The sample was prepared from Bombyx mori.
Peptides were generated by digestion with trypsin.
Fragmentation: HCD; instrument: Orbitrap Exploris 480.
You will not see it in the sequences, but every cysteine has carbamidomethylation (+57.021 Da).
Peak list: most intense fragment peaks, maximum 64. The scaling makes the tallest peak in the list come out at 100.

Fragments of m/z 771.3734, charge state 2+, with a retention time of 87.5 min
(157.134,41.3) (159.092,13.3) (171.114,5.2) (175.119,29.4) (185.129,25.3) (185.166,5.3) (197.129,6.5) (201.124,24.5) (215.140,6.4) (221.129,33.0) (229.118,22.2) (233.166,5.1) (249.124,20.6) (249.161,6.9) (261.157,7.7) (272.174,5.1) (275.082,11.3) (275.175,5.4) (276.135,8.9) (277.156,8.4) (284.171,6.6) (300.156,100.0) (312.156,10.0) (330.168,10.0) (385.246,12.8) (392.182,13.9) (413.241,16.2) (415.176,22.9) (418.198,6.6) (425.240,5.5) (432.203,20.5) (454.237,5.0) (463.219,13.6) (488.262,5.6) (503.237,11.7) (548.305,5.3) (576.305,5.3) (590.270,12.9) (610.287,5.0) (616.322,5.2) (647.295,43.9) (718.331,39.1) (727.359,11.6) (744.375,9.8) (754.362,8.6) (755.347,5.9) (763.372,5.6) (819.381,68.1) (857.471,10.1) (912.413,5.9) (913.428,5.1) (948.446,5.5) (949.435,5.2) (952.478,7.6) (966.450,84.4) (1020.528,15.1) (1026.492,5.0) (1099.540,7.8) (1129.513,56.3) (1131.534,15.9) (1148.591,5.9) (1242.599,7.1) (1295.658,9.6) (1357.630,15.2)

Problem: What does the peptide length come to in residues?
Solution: Peptide length = 14 residues.

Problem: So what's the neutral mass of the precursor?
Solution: Take the m/z, subtract 1.00728, multiply what remains by 2, and you get 1540.732 Da.

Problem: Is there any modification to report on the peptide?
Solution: The answer is no.

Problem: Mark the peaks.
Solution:
- y(1)+ +R, 175.119
- y(3)+ +PC, 432.203
- y(4)+ +A, 503.237
- y(5)+ +S, 590.270
- y(6)+ +G, 647.295
- y(7)+ +A, 718.331
- y(8)+ +T, 819.381
- y(9)+ +F, 966.450
- y(10)+ +Y, 1129.513
- y(11)+ +L, 1242.599
- y(12)+ +D, 1357.630
- b(2)+ +AI, 185.129
- b(3)+ +D, 300.156
- b(4)+ +L, 413.241
- b(5)+ +Y, 576.305
- b(9)+, 952.478
- y(3)-NH3+, 415.176
- y(9)-H2O+, 948.446
- a(2)+, 157.134
- a(4)+, 385.246
- a(5)+, 548.305
- ID-CO internal, 201.124
- FT-CO internal, 221.129
- ID internal, 229.118
- FT internal, 249.124
- LY-CO internal, 249.161
- LY internal, 277.156
- DLY internal, 392.182

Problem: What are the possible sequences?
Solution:
* AIDLYFTAGSAPCR 0.99

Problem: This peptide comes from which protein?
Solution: Uncharacterized protein (693114, A0A8R2M8T1), residues 260 to 273 (other genes whose proteins hold it: 3).

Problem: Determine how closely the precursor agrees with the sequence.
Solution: Expected m/z 771.3745; deviation -1.4 ppm.

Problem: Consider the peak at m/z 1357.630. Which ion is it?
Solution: The peak at m/z 1357.630 is y(12)+: the last 12 residues (DLYFTAGSAPCR), charge 1+.